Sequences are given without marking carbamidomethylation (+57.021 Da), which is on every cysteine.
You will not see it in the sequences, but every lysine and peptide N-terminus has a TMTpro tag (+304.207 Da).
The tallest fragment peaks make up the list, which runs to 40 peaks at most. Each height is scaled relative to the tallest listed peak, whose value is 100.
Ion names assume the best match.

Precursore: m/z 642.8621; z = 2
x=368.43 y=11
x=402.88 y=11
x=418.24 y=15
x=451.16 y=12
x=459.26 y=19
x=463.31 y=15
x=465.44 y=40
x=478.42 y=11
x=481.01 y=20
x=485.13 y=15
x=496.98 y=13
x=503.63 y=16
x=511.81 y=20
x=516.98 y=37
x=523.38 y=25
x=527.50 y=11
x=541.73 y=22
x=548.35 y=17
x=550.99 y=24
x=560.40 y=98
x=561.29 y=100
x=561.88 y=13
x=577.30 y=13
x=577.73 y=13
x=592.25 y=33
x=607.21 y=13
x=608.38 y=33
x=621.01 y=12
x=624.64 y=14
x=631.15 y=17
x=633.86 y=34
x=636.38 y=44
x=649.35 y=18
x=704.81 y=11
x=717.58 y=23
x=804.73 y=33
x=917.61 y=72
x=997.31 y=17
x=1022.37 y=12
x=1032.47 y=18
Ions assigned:
463.31  y4-H2O
481.01  y4
523.38  b2
608.38  a3
633.86  prec-H2O++
636.38  b3
649.35  y6
804.73  b5
917.61  b6
1032.47  b7
Assignment: AFIPAIDSF, 99%
Calculated monoisotopic mass: 1283.7086 Da
Intensity explained: 31%
Bonds covered: 5 of 8
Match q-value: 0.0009
Source protein: 116 kDa U5 small nuclear ribonucleoprotein component (Eftud2, O08810)
Species: Mus musculus
Measured neutral mass: 1283.710 Da
Peptide ends: one end was not made by the enzyme
Residues whose order the peaks leave open: A1-F2, P4-A5, S8-F9

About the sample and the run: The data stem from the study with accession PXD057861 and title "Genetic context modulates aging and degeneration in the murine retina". Organism(s): Mus musculus. Experimental condition: material: retina; mixed conditions: nine mouse strains at 4, 12 and 18 months, both sexes, plus pooled carrier channel. The protease used was trypsin. Acquisition details: instrument Orbitrap Eclipse, fragmentation CID. Low-resolution MS/MS; allow 0.5 m/z on fragment masses.